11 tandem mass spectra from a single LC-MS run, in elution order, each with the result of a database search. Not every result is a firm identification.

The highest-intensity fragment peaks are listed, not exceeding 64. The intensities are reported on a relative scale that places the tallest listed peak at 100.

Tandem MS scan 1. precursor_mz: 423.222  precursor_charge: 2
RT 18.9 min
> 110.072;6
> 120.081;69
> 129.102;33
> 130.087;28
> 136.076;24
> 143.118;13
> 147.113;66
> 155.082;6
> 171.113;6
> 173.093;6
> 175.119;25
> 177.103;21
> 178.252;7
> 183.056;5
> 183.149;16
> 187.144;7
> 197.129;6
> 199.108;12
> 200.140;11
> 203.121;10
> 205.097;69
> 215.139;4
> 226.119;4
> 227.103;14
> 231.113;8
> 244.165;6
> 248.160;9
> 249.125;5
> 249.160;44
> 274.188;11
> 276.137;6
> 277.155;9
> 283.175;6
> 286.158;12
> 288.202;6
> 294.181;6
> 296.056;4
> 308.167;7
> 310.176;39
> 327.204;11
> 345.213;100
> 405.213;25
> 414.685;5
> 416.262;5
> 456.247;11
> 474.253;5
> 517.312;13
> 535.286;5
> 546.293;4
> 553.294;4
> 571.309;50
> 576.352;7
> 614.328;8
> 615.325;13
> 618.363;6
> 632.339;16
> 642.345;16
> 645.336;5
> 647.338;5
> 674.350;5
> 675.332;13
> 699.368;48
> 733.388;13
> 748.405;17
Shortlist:
- AVEEELR	low, 45%
Ions assigned:
> 110.072;6 ?
> 120.081;69 ?
> 129.102;33 ?
> 130.087;28 ?
> 136.076;24 ?
> 143.118;13 a2
> 147.113;66 ?
> 155.082;6 ?
> 171.113;6 b2
> 173.093;6 ?
> 175.119;25 y1
> 177.103;21 ?
> 178.252;7 ?
> 183.056;5 ?
> 183.149;16 ?
> 187.144;7 ?
> 197.129;6 ?
> 199.108;12 ?
> 200.140;11 ?
> 203.121;10 ?
> 205.097;69 ?
> 215.139;4 ?
> 226.119;4 ?
> 227.103;14 ?
> 231.113;8 ?
> 244.165;6 ?
> 248.160;9 ?
> 249.125;5 ?
> 249.160;44 ?
> 274.188;11 ?
> 276.137;6 ?
> 277.155;9 ?
> 283.175;6 ?
> 286.158;12 ?
> 288.202;6 y2
> 294.181;6 ?
> 296.056;4 ?
> 308.167;7 ?
> 310.176;39 ?
> 327.204;11 ?
> 345.213;100 ?
> 405.213;25 ?
> 414.685;5 ?
> 416.262;5 ?
> 456.247;11 ?
> 474.253;5 ?
> 517.312;13 ?
> 535.286;5 ?
> 546.293;4 y4
> 553.294;4 ?
> 571.309;50 ?
> 576.352;7 ?
> 614.328;8 ?
> 615.325;13 ?
> 618.363;6 ?
> 632.339;16 ?
> 642.345;16 ?
> 645.336;5 ?
> 647.338;5 ?
> 674.350;5 ?
> 675.332;13 y5
> 699.368;48 ?
> 733.388;13 ?
> 748.405;17 ?
Looks chimeric with: FGAPEPTK, charge 2, m/z 423.72; its peaks: 147.11 y1; 205.10 b2; 248.16 y2; 276.14 b3; 345.21 y3; 571.31 y5; 642.35 y6; 699.37 y7

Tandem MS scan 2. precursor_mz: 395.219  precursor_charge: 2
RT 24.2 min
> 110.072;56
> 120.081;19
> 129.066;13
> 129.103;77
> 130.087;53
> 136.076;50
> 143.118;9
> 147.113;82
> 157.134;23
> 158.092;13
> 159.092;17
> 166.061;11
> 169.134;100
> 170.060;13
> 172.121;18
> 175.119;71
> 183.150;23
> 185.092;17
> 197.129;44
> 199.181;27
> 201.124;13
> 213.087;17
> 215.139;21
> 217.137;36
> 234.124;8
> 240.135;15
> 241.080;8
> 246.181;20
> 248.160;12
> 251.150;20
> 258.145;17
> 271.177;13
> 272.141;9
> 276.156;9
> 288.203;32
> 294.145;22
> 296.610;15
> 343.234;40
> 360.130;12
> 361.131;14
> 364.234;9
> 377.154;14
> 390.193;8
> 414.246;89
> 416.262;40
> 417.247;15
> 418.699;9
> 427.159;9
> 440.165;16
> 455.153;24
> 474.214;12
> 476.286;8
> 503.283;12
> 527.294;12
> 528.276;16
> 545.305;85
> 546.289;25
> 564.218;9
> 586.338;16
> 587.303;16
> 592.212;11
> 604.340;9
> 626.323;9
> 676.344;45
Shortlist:
- LMEGAIR	fairly high, 90%
Mods: none; Bond coverage: 5 of 6; Order not shown by the fragments: G4-A5
Ions assigned:
> 110.072;56 ?
> 120.081;19 ?
> 129.066;13 ?
> 129.103;77 ?
> 130.087;53 ?
> 136.076;50 ?
> 143.118;9 ?
> 147.113;82 ?
> 157.134;23 ?
> 158.092;13 y1-NH3
> 159.092;17 ?
> 166.061;11 ?
> 169.134;100 ?
> 170.060;13 ?
> 172.121;18 ?
> 175.119;71 y1
> 183.150;23 ?
> 185.092;17 ?
> 197.129;44 ?
> 199.181;27 ?
> 201.124;13 ?
> 213.087;17 ?
> 215.139;21 ?
> 217.137;36 a2
> 234.124;8 ?
> 240.135;15 ?
> 241.080;8 ?
> 246.181;20 ?
> 248.160;12 ?
> 251.150;20 ?
> 258.145;17 ?
> 271.177;13 y2-NH3
> 272.141;9 ?
> 276.156;9 ?
> 288.203;32 y2
> 294.145;22 ?
> 296.610;15 ?
> 343.234;40 ?
> 360.130;12 ?
> 361.131;14 ?
> 364.234;9 ?
> 377.154;14 ?
> 390.193;8 ?
> 414.246;89 ?
> 416.262;40 y4
> 417.247;15 ?
> 418.699;9 ?
> 427.159;9 ?
> 440.165;16 ?
> 455.153;24 ?
> 474.214;12 ?
> 476.286;8 ?
> 503.283;12 ?
> 527.294;12 y5-H2O
> 528.276;16 y5-NH3
> 545.305;85 y5
> 546.289;25 ?
> 564.218;9 ?
> 586.338;16 ?
> 587.303;16 ?
> 592.212;11 ?
> 604.340;9 ?
> 626.323;9 ?
> 676.344;45 y6

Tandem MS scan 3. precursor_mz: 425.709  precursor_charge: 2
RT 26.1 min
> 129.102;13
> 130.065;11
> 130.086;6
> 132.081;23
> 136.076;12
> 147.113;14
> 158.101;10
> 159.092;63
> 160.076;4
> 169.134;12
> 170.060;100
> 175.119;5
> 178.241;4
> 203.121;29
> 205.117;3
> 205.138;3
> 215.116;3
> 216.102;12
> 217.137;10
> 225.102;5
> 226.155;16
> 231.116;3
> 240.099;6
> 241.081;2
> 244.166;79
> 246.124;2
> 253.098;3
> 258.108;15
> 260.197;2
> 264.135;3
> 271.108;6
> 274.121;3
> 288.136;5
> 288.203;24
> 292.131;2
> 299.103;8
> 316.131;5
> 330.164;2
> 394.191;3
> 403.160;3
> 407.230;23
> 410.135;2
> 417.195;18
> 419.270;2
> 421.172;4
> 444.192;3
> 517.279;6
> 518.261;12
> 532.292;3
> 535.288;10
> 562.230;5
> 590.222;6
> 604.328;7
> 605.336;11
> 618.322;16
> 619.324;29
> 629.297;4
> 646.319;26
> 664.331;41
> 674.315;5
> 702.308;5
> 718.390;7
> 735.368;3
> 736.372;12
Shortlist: unassigned

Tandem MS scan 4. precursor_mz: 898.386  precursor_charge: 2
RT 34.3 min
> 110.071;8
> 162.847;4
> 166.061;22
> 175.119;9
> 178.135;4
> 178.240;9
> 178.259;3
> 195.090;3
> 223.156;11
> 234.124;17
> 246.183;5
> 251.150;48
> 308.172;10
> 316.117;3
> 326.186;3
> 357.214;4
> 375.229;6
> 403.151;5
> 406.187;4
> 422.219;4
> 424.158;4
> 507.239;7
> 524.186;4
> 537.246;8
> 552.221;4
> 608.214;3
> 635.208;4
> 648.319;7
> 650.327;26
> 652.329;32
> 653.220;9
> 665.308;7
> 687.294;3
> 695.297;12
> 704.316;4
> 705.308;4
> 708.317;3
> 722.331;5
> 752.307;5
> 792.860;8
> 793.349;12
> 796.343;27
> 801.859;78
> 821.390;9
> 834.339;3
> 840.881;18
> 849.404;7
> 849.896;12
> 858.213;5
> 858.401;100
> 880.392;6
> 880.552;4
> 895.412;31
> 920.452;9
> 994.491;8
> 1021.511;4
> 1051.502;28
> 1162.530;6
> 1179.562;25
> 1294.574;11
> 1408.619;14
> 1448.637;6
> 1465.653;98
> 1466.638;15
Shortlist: unidentified

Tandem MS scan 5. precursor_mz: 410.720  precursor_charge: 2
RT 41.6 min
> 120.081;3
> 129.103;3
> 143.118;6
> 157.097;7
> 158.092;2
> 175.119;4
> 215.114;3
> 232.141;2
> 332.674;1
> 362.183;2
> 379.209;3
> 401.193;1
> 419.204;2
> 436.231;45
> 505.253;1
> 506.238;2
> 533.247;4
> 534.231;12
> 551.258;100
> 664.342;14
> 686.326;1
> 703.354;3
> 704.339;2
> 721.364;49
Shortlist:
- VGEVM(ox)AAK	very low, 30%
Ions assigned:
> 120.081;3 ?
> 129.103;3 a2
> 143.118;6 ?
> 157.097;7 b2
> 158.092;2 ?
> 175.119;4 ?
> 215.114;3 ?
> 232.141;2 ?
> 332.674;1 y6 2+
> 362.183;2 ?
> 379.209;3 ?
> 401.193;1 ?
> 419.204;2 y4-NH3
> 436.231;45 y4
> 505.253;1 ?
> 506.238;2 ?
> 533.247;4 ?
> 534.231;12 ?
> 551.258;100 ?
> 664.342;14 y6
> 686.326;1 ?
> 703.354;3 y7-H2O
> 704.339;2 y7-NH3
> 721.364;49 y7

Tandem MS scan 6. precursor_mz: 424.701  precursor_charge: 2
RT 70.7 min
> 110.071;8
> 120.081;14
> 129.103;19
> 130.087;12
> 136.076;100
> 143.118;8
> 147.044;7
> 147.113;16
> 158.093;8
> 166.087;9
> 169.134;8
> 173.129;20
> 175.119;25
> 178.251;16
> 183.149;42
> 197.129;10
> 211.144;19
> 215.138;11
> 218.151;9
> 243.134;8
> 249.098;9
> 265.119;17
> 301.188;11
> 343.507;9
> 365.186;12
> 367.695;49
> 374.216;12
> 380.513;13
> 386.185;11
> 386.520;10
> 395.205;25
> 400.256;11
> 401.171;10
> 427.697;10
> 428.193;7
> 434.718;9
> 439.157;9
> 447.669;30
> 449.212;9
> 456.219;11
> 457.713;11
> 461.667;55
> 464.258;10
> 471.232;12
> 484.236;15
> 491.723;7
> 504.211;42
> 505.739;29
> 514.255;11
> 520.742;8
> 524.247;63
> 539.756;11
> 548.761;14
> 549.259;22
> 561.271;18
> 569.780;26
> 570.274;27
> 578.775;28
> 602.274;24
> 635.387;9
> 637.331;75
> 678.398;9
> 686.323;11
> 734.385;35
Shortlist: unidentified

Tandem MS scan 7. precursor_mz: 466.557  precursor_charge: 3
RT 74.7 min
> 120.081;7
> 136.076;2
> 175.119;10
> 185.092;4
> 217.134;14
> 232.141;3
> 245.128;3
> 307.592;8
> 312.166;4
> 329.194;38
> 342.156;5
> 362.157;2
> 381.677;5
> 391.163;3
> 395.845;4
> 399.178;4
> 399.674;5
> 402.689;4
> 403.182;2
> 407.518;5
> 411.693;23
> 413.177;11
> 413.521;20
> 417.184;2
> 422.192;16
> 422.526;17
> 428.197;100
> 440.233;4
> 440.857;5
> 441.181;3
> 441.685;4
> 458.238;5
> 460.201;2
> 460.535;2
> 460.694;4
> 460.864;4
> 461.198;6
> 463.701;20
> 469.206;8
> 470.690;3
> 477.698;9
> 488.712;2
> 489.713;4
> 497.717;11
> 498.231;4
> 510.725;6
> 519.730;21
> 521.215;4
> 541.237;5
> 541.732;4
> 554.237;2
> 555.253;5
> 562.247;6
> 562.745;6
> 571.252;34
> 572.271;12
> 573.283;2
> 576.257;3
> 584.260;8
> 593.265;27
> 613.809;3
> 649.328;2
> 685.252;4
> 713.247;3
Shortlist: unknown

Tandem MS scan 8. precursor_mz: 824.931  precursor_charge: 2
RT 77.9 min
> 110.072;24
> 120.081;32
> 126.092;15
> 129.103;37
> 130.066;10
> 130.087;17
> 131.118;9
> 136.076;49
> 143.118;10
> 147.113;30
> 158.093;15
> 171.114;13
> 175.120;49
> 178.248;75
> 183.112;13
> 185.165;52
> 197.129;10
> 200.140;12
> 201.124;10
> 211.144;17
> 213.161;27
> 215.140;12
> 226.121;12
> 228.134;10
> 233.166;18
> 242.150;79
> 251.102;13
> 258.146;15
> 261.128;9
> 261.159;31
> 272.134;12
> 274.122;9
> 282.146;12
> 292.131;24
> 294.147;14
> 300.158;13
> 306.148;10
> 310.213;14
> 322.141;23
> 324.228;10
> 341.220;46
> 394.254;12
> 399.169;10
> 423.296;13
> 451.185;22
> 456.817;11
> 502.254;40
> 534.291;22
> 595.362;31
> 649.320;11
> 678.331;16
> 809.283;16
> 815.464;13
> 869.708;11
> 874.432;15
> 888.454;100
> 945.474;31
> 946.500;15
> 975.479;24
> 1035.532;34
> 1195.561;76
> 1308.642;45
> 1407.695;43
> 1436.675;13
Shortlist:
- IQVIC(cam)FPLSSSNQR	fairly high, 90%
Mods: carbamidomethylation on C5; Bond coverage: 6 of 13; Order not shown by the fragments: I1-Q2, P7-Q13
Ions assigned:
> 110.072;24 ?
> 120.081;32 imm(F)
> 126.092;15 ?
> 129.103;37 ?
> 130.066;10 ?
> 130.087;17 ?
> 131.118;9 ?
> 136.076;49 ?
> 143.118;10 ?
> 147.113;30 ?
> 158.093;15 y1-NH3
> 171.114;13 ?
> 175.120;49 y1
> 178.248;75 ?
> 183.112;13 ?
> 185.165;52 ?
> 197.129;10 ?
> 200.140;12 ?
> 201.124;10 ?
> 211.144;17 ?
> 213.161;27 ?
> 215.140;12 ?
> 226.121;12 ?
> 228.134;10 ?
> 233.166;18 ?
> 242.150;79 b2
> 251.102;13 ?
> 258.146;15 ?
> 261.128;9 ?
> 261.159;31 ?
> 272.134;12 ?
> 274.122;9 ?
> 282.146;12 ?
> 292.131;24 ?
> 294.147;14 ?
> 300.158;13 ?
> 306.148;10 ?
> 310.213;14 ?
> 322.141;23 ?
> 324.228;10 ?
> 341.220;46 b3
> 394.254;12 ?
> 399.169;10 ?
> 423.296;13 ?
> 451.185;22 ?
> 456.817;11 ?
> 502.254;40 ?
> 534.291;22 ?
> 595.362;31 ?
> 649.320;11 ?
> 678.331;16 ?
> 809.283;16 ?
> 815.464;13 ?
> 869.708;11 ?
> 874.432;15 ?
> 888.454;100 y8
> 945.474;31 ?
> 946.500;15 ?
> 975.479;24 ?
> 1035.532;34 y9
> 1195.561;76 y10
> 1308.642;45 y11
> 1407.695;43 y12
> 1436.675;13 ?

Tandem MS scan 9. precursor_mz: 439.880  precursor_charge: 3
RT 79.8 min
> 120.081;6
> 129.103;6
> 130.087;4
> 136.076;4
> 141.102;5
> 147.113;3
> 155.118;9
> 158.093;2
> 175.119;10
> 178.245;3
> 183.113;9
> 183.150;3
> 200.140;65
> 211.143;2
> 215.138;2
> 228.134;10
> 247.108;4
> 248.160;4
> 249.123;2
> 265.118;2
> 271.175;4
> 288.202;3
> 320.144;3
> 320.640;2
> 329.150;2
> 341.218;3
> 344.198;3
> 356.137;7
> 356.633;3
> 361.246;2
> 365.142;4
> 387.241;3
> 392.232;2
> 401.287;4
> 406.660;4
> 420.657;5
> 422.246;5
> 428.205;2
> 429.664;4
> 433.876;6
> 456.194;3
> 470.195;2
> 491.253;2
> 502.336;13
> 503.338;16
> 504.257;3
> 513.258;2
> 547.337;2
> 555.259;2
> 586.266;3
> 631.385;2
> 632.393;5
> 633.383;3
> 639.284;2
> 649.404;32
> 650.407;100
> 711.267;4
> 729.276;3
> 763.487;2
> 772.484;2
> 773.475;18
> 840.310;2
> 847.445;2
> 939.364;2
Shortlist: not identified

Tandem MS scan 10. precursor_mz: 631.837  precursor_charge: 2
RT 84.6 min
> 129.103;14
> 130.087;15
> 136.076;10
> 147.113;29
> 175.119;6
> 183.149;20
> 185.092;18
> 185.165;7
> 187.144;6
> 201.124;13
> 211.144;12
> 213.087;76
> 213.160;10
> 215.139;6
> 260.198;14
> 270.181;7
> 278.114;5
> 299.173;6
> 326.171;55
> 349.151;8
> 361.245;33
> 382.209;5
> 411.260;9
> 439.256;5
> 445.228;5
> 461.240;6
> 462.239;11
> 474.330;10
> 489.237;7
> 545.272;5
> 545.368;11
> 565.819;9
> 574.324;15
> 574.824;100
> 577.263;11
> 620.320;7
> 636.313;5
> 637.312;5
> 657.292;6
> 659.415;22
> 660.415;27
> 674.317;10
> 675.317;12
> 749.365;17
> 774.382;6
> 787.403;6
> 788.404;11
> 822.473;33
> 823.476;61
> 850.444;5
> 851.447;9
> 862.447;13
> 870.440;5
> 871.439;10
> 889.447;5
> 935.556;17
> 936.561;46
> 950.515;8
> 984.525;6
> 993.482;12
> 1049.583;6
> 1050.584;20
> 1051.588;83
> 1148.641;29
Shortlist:
- DLQAVM(ox)EVTLK	medium, 70%
- TLWEEVTSGLK	very low, 10%
More than one peptide fits the precursor and some of the fragments.
Ions assigned (top candidate):
> 129.103;14 y1-H2O
> 130.087;15 y1-NH3
> 136.076;10 ?
> 147.113;29 y1
> 175.119;6 ?
> 183.149;20 ?
> 185.092;18 ?
> 185.165;7 ?
> 187.144;6 ?
> 201.124;13 a2
> 211.144;12 ?
> 213.087;76 ?
> 213.160;10 ?
> 215.139;6 ?
> 260.198;14 y2
> 270.181;7 ?
> 278.114;5 ?
> 299.173;6 ?
> 326.171;55 ?
> 349.151;8 ?
> 361.245;33 y3
> 382.209;5 ?
> 411.260;9 ?
> 439.256;5 ?
> 445.228;5 ?
> 461.240;6 ?
> 462.239;11 ?
> 474.330;10 ?
> 489.237;7 ?
> 545.272;5 ?
> 545.368;11 ?
> 565.819;9 ?
> 574.324;15 y10 2+
> 574.824;100 ?
> 577.263;11 ?
> 620.320;7 ?
> 636.313;5 ?
> 637.312;5 ?
> 657.292;6 b6-NH3
> 659.415;22 ?
> 660.415;27 ?
> 674.317;10 b6
> 675.317;12 ?
> 749.365;17 ?
> 774.382;6 ?
> 787.403;6 ?
> 788.404;11 ?
> 822.473;33 ?
> 823.476;61 ?
> 850.444;5 ?
> 851.447;9 ?
> 862.447;13 ?
> 870.440;5 ?
> 871.439;10 ?
> 889.447;5 ?
> 935.556;17 ?
> 936.561;46 ?
> 950.515;8 ?
> 984.525;6 ?
> 993.482;12 ?
> 1049.583;6 ?
> 1050.584;20 ?
> 1051.588;83 ?
> 1148.641;29 ?
Looks chimeric with: LPDLYNAITIK, charge 2, m/z 630.86; its peaks: 211.14 b2; 326.17 b3; 439.26 b4; 474.33 y4; 545.37 y5; 787.40 b7; 822.47 y7; 935.56 y8; 1050.58 y9

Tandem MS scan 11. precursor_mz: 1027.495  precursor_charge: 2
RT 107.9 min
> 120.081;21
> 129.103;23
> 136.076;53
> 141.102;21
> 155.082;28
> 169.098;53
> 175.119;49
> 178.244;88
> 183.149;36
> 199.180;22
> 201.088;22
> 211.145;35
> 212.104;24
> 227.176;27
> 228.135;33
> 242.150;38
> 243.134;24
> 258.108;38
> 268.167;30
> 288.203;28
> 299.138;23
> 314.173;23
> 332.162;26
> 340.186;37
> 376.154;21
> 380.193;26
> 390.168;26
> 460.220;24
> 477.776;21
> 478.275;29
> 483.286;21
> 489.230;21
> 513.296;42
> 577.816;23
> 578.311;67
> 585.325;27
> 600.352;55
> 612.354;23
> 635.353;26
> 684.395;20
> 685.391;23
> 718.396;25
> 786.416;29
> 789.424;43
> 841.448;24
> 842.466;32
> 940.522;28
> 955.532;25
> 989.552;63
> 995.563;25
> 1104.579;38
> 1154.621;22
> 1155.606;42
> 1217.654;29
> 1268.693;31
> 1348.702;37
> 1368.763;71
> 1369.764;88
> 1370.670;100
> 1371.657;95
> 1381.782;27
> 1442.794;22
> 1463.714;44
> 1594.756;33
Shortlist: unidentified

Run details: Origin (species): Moorella thermoacetica ATCC 39073. The sample: strain: ATCC 39073. Digestion was done with trypsin. Acquired on Orbitrap Fusion Lumos with HCD.